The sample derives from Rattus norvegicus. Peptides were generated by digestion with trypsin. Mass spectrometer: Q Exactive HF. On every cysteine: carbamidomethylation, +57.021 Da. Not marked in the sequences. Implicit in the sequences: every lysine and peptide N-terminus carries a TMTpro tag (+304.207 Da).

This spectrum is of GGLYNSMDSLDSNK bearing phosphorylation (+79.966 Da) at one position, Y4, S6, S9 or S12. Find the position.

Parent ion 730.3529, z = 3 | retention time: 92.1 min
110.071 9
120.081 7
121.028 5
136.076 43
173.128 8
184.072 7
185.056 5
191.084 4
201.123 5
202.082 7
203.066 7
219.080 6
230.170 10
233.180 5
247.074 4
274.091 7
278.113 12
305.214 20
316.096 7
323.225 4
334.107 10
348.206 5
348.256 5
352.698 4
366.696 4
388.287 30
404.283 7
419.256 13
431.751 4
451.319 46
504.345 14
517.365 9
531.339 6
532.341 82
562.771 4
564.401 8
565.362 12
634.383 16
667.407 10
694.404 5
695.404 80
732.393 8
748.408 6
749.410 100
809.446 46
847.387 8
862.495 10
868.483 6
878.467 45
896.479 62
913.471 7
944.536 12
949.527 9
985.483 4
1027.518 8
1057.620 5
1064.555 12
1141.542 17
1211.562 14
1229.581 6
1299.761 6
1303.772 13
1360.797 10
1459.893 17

What is seen for y4 at 847.387 and b9 at 1229.581 fits S12 and does not fit S9. The site that agrees with y4 at 847.387, b6 at 896.479 and b7 at 1027.518 is S12 and not S6. For b4 at 695.404, b5 at 809.446 and b6 at 896.479, S12 gives a match and placement on Y4 gives none. The site is S12, and the peptide is written GGLYNSMDSLDS(+79.97)NK.

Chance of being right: 99%
Peak identities: 136.076 immonium Y, 173.128 int. SL-CO, 184.072 int. NS-H2O, 185.056 int. DS-H2O, 191.084 int. SM-CO, 201.123 int. SL, 202.082 int. NS, 203.066 int. DS, 219.080 int. SM, 247.074 int. MD, 278.113 int. YN, 305.214 whole tag, 316.096 int. SMD-H2O, 334.107 int. SMD, 419.256 b2, 431.751 y5-H3PO4^2+, 451.319 y1, 504.345 a3, 532.341 b3, 565.362 y2, 634.383 y3-H3PO4, 667.407 a4, 695.404 b4, 749.410 y4-H3PO4, 809.446 b5, 847.387 y4, 862.495 y5-H3PO4, 868.483 a6, 878.467 b6-H2O, 896.479 b6, 949.527 y6-H3PO4, 1027.518 b7, 1064.555 y7-H3PO4, 1211.562 b9-H2O, 1229.581 b9